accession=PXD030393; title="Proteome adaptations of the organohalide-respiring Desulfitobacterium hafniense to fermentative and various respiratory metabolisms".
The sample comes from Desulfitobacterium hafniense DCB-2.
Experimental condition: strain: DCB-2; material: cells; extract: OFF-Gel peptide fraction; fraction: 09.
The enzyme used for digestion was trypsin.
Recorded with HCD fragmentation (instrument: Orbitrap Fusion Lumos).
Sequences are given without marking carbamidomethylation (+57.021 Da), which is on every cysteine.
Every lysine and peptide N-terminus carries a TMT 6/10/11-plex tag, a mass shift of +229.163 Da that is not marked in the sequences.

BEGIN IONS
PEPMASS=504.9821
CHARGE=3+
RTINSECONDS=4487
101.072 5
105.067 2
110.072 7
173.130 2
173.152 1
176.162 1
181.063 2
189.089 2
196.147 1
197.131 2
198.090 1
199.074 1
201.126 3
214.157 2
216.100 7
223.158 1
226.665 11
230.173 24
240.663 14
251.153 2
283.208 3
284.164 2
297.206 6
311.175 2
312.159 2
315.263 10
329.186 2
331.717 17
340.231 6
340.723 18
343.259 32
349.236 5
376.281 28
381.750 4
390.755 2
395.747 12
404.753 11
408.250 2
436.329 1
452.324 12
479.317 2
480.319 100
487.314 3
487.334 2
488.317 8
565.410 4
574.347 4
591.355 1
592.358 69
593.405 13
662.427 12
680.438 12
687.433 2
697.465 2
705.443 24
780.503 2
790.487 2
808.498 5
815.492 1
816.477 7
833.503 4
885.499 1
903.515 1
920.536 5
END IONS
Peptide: IHISQLSEK 99%
Calculated mass: 1511.9077 Da
Explained intensity: 87%
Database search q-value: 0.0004
Observed mass: 1511.924 Da
Specificity: one end was not made by the enzyme
Stretches of unproven order: S7-E8
Fragment annotation:
m/z 480.319: b2
m/z 592.358: y3
m/z 343.259: b1
m/z 376.281: y1
m/z 705.443: y4
m/z 230.173: intact tag
m/z 340.723: b4^2+
m/z 331.717: b4-H2O^2+
m/z 240.663: b2^2+
m/z 593.405: b3
m/z 395.747: b5-H2O^2+
m/z 662.427: b4-H2O
m/z 680.438: b4
m/z 452.324: a2
m/z 404.753: b5^2+
m/z 315.263: a1
m/z 216.100: internal-SQ
m/z 110.072: imm(H)
m/z 816.477: y5-NH3
m/z 297.206: b3^2+
m/z 920.536: y6
m/z 808.498: b5
m/z 101.072: imm(Q)
m/z 565.410: a3
m/z 574.347: y3-H2O
m/z 833.503: y5
m/z 487.314: y2-H2O
m/z 201.126: internal-IS
m/z 329.186: internal-ISQ
m/z 790.487: b5-H2O
m/z 687.433: y4-H2O
m/z 780.503: a5
m/z 251.153: internal-HI
m/z 311.175: internal-ISQ-H2O
m/z 408.250: y5-H2O^2+
m/z 173.130: internal-IS-CO
m/z 223.158: internal-HI-CO
m/z 903.515: y6-NH3
m/z 815.492: y5-H2O
m/z 198.090: internal-SQ-H2O